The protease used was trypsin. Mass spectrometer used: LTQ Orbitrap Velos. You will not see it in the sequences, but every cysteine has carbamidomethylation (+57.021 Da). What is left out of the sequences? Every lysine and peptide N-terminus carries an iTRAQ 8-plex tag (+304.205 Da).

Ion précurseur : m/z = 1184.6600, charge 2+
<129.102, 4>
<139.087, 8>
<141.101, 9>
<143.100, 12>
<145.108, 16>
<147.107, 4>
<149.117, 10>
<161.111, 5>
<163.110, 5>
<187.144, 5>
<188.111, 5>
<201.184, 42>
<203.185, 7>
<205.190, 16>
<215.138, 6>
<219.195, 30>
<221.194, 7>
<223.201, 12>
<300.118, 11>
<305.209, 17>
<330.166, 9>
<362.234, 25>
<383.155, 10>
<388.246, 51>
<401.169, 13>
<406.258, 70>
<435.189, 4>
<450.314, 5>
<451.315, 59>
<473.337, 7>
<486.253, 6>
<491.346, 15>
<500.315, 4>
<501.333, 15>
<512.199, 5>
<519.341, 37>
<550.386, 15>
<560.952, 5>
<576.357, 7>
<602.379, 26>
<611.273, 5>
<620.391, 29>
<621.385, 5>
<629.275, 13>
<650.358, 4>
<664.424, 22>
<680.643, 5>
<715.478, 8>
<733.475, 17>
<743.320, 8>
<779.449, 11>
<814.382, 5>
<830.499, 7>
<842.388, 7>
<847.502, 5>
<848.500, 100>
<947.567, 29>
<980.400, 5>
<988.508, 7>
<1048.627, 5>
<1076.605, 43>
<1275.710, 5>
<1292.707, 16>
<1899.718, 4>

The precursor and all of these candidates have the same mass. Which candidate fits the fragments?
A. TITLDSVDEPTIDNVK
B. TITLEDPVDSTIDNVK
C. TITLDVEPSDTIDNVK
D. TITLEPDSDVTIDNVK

The peptide is TITLDVEPSDTIDNVK (C).

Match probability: 0.99
Matched peaks: 187.144 [internal IT-CO] | 215.138 [internal IT] | 300.118 [internal PSD] | 305.209 [tag ion] | 330.166 [internal TLD] | 406.258 [b1] | 451.315 [y1] | 491.346 [a2] | 501.333 [b2-H2O] | 519.341 [b2] | 550.386 [y2] | 602.379 [b3-H2O] | 620.391 [b3] | 629.275 [internal PSDTID] | 664.424 [y3] | 733.475 [b4] | 779.449 [y4] | 830.499 [b5-H2O] | 848.500 [b5] | 947.567 [b6] | 1076.605 [b7] | 1292.707 [y9]